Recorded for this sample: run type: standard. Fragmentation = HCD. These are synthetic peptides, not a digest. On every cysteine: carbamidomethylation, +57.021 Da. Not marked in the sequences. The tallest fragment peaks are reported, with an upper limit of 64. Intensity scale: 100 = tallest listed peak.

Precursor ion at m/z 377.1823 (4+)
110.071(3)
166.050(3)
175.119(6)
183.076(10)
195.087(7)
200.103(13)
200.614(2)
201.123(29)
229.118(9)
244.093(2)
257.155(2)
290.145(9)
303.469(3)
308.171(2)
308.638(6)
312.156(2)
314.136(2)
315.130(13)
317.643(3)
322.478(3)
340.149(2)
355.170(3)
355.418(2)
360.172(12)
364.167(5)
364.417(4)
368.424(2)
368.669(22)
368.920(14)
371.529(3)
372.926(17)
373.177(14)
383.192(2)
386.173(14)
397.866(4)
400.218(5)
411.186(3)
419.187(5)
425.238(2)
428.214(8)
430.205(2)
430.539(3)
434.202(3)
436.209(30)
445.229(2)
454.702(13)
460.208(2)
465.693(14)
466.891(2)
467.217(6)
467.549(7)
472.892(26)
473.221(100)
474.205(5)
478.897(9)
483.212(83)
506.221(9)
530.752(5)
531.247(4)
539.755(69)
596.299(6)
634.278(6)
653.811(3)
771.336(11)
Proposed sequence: AQDIIGHHQSEDR
Reliability: secure, 99%
Calculated monoisotopic mass: 1504.7019 Da
Bonds covered: 12 of 12
Measured neutral mass: 1504.700 Da
Residues whose order the peaks leave open: none
Fragment ions: 175.119 = y1, 290.145 = y2, 419.187 = y3, 506.221 = y4, 634.278 = y5, 317.643 = y5²⁺, 771.336 = y6, 386.173 = y6²⁺, 454.702 = y7²⁺, 303.469 = y7³⁺, 483.212 = y8²⁺, 322.478 = y8³⁺, 539.755 = y9²⁺, 360.172 = y9³⁺, 596.299 = y10²⁺, 397.866 = y10³⁺, 653.811 = y11²⁺, 436.209 = y11³⁺, 478.897 = y12³⁺, 200.103 = b2, 315.130 = b3, 428.214 = b4, 308.638 = y5-H2O²⁺, 474.205 = y8-H2O²⁺, 530.752 = y9-H2O²⁺, 531.247 = y9-NH3²⁺, 183.076 = b2-NH3, 411.186 = b4-NH3, 400.218 = a4, 372.926 = precursor-NH3⁴⁺, 195.087 = internal GH, 201.123 = internal DI-CO, 229.118 = internal DI, 244.093 = internal QD, 308.171 = internal IGH, 445.229 = internal IGHH, 460.208 = internal GHHQ, 110.071 = immonium H, 373.177 = precursor-NH3⁴⁺ M+1